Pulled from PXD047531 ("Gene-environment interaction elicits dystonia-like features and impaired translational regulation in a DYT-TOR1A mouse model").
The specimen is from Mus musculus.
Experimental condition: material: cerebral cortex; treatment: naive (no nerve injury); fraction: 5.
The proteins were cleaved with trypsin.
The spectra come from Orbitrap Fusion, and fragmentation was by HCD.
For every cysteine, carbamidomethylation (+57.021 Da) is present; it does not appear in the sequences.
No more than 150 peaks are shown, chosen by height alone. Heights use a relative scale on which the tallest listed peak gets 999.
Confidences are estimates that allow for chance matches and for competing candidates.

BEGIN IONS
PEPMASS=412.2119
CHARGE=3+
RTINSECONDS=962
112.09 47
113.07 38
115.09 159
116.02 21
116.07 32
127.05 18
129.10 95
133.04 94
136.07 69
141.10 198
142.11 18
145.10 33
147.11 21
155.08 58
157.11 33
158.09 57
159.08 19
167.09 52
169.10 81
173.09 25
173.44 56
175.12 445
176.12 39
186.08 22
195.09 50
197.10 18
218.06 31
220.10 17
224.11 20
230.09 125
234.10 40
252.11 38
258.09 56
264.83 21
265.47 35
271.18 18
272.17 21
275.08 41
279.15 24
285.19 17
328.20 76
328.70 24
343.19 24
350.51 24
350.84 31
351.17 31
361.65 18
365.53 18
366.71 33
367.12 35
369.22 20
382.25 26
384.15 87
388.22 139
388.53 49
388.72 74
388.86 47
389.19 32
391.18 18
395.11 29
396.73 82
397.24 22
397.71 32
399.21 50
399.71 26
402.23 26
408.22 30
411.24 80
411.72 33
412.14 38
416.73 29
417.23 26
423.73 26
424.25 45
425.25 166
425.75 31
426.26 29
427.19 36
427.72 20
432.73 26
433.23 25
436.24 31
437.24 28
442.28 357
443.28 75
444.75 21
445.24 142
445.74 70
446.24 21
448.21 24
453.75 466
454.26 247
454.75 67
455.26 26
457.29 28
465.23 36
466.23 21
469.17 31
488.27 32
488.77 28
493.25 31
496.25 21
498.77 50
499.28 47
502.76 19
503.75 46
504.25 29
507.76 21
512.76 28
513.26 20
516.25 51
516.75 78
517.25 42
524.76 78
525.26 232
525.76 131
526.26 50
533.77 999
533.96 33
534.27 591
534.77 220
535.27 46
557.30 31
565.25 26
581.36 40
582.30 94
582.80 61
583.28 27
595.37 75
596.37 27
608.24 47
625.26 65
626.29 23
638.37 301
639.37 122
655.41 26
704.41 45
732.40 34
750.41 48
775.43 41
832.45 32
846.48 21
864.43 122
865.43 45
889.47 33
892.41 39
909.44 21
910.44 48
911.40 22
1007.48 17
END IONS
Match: APCGGHGRPGIR
Estimated confidence: 99%
Modifications: only the fixed ones | Formula: C50H83N21O14S | Calculated monoisotopic mass: 1233.6149 Da | Matched intensity: 65% | Cleavages seen: 8 of 11 | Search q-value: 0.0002 | Measured neutral mass: 1233.614 Da | Stretches of unproven order: G7-R8, P9-I11
Ion assignments: 112.09 = R-NH3 immonium, 133.04 = C(cam) immonium, 141.10 = a2, 142.11 = a2 isotope, 155.08 = PG internal, 158.09 = y1-NH3, 169.10 = b2, 175.12 = y1, 176.12 = y1 isotope, 195.09 = GH internal, 218.06 = CG internal, 230.09 = PC-CO internal, 252.11 = GGH internal, 258.09 = PC internal, 271.18 = y2-NH3, 275.08 = CGG internal, 328.20 = y6++, 328.70 = y6++ isotope, 388.22 = y7-NH3++, 388.53 = y11+++, 388.72 = y7-NH3++ isotope, 388.86 = y11+++ isotope, 389.19 = y11+++ 2nd isotope, 396.73 = y7++, 412.14 = CGGH internal, 416.73 = y8-NH3++, 417.23 = y8-NH3++ isotope, 425.25 = y8++, 425.75 = y8++ isotope, 442.28 = y4, 443.28 = y4 isotope, 445.24 = y9-NH3++, 445.74 = y9-NH3++ isotope, 453.75 = y9++, 454.26 = y9++ isotope, 525.26 = y10-NH3++, 525.76 = y10-NH3++ isotope, 526.26 = y10-NH3++ 2nd isotope, 533.77 = y10++, 534.27 = y10++ isotope, 534.77 = y10++ 2nd isotope, 535.27 = y10++ 3rd isotope, 581.36 = y5-NH3, 582.30 = y11++, 582.80 = y11++ isotope, 638.37 = y6-NH3, 639.37 = y6-NH3 isotope, 655.41 = y6, 775.43 = y7-NH3, 832.45 = y8-NH3, 889.47 = y9-NH3